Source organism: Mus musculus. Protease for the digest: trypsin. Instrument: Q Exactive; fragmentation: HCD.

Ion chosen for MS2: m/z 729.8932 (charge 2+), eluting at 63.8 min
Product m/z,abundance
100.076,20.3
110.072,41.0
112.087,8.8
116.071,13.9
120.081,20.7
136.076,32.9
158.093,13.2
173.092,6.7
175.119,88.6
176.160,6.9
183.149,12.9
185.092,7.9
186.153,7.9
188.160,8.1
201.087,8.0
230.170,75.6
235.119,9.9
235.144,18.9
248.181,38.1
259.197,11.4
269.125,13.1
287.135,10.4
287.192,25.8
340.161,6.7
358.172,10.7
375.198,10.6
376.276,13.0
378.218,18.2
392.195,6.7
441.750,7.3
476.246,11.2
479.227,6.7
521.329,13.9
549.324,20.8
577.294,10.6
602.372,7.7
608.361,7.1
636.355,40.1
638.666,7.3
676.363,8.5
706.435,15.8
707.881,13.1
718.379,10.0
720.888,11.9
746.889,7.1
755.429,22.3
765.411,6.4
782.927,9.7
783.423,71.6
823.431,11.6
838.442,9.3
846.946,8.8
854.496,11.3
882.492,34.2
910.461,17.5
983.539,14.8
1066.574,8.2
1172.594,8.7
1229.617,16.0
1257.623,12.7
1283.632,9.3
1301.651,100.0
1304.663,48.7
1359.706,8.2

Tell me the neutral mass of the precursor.
Neutral mass = 2 × (m/z − 1.00728) = 1457.772 Da.

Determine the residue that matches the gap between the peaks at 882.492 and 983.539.
It works out to 101.047, which fits threonine (T) (residue mass 101.048).

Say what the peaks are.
{"112.09": "R-NH3 immonium", "120.08": "F immonium", "136.08": "Y immonium", "158.09": "y1-NH3", "175.12": "y1", "230.17": "whole tag", "287.14": "y2-NH3", "358.17": "y3-NH3", "375.20": "y3", "441.75": "b5 2+", "476.25": "y4", "577.29": "y5", "676.36": "y6", "720.89": "prec-H2O 2+", "823.43": "y7", "882.49": "b5", "910.46": "y8", "983.54": "b6", "1066.57": "b7-H2O"}

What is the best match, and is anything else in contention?
(tmt)-RYSFVTTAER
Assignment confidence: 90%

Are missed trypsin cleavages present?
1, on the C-terminal side of R1.